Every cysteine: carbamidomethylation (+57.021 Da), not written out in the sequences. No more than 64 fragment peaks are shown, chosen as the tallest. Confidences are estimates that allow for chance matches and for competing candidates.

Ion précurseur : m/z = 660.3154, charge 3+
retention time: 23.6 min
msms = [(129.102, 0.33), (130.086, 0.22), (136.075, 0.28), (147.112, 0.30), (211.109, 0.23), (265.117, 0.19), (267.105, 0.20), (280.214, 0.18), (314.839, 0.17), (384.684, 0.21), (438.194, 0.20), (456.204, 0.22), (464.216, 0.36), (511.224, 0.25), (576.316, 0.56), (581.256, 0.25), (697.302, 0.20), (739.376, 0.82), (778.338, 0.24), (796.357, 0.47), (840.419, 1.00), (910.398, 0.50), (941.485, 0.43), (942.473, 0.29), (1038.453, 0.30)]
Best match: VQEHSGSANQTTYMNAIK
Confidence: highly likely, 90%
Modifications: none | Formula: C82H131N25O30S | Monoisotopic mass: 1977.9214 Da | Precursor error: +1.5 ppm | Share of listed intensity explained: 76% | Backbone bonds with an ion: 8 of 17 | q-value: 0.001 | From protein: Nucleoporin p58/p45 (npp-4, Q9XWK3) | Location: 298-315
What each peak is:
y1 +K 147.112
y5 576.316
y6 +Y 739.376
y7 +T 840.419
y8 +T 941.485
b5 581.256
b8 +GSA 796.357
b9 +N 910.398
b10 +Q 1038.453
y1-H2O 129.102
y1-NH3 130.086
b2-NH3 211.109
b8-H2O 778.338
b10-NH3++ 511.224
int(TY) 265.117
immonium Y 136.075

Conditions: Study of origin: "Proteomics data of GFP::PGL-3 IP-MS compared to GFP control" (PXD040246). Biological source: Caenorhabditis elegans. Recorded for this sample: material: embryos; treatment: heat stress (26 °C); extract: GFP-Trap immunoprecipitation. Proteolysis was carried out with trypsin. Mass spectrometer: Orbitrap Exploris 480. Fragmentation method: HCD.